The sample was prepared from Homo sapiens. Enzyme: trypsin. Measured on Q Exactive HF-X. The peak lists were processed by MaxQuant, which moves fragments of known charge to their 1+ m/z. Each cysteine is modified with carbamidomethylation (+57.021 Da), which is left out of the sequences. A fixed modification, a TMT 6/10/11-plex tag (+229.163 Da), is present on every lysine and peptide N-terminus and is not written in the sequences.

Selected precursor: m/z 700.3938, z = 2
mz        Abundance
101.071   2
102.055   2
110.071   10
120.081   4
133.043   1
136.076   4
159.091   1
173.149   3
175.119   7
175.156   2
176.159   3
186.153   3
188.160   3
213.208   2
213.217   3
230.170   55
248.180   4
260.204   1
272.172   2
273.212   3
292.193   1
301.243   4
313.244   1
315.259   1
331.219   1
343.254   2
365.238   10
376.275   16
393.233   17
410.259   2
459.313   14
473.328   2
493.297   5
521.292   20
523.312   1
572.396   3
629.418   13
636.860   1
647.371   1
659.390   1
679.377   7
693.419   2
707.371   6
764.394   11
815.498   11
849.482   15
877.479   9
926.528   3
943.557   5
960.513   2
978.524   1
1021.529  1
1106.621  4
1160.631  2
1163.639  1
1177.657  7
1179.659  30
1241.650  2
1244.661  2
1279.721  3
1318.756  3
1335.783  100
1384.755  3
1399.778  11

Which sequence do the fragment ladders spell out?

The precursor is at m/z 700.3938, its charge is 2+, and its neutral mass is 1398.773 Da.

The y series is read from the C-terminus and starts from water plus a proton (19.018):
y1 376.275: +357.257 = K(+229.16)
y2 523.312: +147.037 = M(+15.99)
y4 693.419: +170.107 = a mass that would fit A + V, or G + L/I
What is left from the last y ion to MH+: 706.36 = a stretch that the mass alone does not identify

Reading from the N-terminal end, the b series starts at a proton (1.007):
b1 393.233: +392.226 = Y with the terminal +229.16
b2 521.292: +128.059 = Q
b3 707.371: +186.079 = W
b4 764.394: +57.023 = G
b5 877.479: +113.085 = L/I
Last b -> MH+ - H2O (whole peptide): 504.29 = a mass that would fit K(+229.16) + M(+15.99)

Spectrum assigned to YQWGIM(+15.99)K (calc. 1398.774 Da). The ladders do not distinguish L from I.

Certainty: 0.99
Marked peaks: 376.275 y1, 523.312 y2, 693.419 y4, 393.233 b1, 521.292 b2, 707.371 b3, 764.394 b4, 877.479 b5, 459.313 y2-CH4SO, 572.396 y3-CH4SO, 629.418 y4-CH4SO, 815.498 y5-CH4SO, 943.557 y6-CH4SO, 960.513 b6-CH4SO, 365.238 a1, 493.297 a2, 679.377 a3, 849.482 a5, 1399.778 p, 101.071 Q immonium, 136.076 Y immonium, 159.091 W immonium, 230.170 tag ion